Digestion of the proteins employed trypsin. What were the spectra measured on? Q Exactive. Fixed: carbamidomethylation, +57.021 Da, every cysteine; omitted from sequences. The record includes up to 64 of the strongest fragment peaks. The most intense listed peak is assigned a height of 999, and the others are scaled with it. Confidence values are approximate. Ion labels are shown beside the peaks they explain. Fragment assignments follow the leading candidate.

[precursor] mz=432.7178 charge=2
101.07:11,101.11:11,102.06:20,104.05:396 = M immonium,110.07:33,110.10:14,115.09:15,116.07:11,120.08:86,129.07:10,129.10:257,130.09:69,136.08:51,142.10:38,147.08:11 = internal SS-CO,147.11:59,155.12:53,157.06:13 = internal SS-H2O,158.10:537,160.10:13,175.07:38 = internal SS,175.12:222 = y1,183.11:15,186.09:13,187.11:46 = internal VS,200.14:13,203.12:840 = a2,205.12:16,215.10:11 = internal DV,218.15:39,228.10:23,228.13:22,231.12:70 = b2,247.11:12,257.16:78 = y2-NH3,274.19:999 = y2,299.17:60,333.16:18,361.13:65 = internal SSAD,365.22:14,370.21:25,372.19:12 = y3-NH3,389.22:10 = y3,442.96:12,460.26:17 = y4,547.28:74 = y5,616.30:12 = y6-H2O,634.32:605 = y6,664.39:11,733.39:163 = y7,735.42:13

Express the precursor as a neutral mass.
By the relation M = (m/z − 1.00728) × 2, M is 863.421 Da.

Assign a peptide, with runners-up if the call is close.
MVSSADVR (prob. 99%)

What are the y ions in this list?
y1, y2, y3, y4, y5, y6 and y7.

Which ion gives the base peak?
That's y2 at m/z 274.19, in other words the last 2 residues (VR), charge 1+.

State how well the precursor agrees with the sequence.
The m/z should be 432.7158 in theory, so the error is +4.6 ppm.

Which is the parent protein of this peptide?
Molybdate ABC transporter substrate-binding protein (yvgL, A0A0B7GW14, Treponema phagedenis), residues 166 to 173.